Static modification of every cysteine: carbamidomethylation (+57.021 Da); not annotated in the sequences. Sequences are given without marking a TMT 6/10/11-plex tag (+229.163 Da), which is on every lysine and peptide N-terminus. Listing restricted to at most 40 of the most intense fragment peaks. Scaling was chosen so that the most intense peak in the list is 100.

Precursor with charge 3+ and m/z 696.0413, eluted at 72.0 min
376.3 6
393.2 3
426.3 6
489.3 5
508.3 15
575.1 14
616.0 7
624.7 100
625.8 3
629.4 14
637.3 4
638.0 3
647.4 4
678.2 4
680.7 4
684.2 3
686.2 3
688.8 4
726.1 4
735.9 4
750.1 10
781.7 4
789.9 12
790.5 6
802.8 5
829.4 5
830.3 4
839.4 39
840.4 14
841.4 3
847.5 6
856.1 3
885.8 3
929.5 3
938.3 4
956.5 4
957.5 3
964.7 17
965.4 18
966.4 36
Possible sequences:
* YDESDVPAELQVLK with a sodium ion in place of a proton (+21.982 Da) (unlocalised) (confidence 0.45)
* YDESDVPAEIQVLK with a sodium ion in place of a proton (+21.982 Da); the site is not settled (confidence 0.45)
The sequence fits with Ile and with Leu.
Observed mass: 2085.102 Da
Ions assigned, taking the likeliest candidate:
376.3 6 y1
393.2 3 b1
426.3 6 ?
489.3 5 y2
508.3 15 b2
575.1 14 y8++
616.0 7 ?
624.7 100 y9++
625.8 3 ?
629.4 14 b9++
637.3 4 b3
638.0 3 ?
647.4 4 ?
678.2 4 ?
680.7 4 ?
684.2 3 ?
686.2 3 ?
688.8 4 ?
726.1 4 ?
735.9 4 ?
750.1 10 b11++
781.7 4 ?
789.9 12 y12++
790.5 6 ?
802.8 5 ?
829.4 5 ?
830.3 4 ?
839.4 39 b5
840.4 14 b5 iso1
841.4 3 ?
847.5 6 ?
856.1 3 b13++
885.8 3 ?
929.5 3 ?
938.3 4 ?
956.5 4 ?
957.5 3 ?
964.7 17 ?
965.4 18 ?
966.4 36 ?

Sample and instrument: Organisms in this study: Homo sapiens and Mus musculus. Conditions of this sample: material: sorted blood reticulocytes; method: TMT multiplexed, SPS-MS3 with FAIMS; fraction: BPRP fraction 11. Digestion of the proteins employed trypsin. Fragmented by CID. Fragment m/z values are accurate only to about 0.5.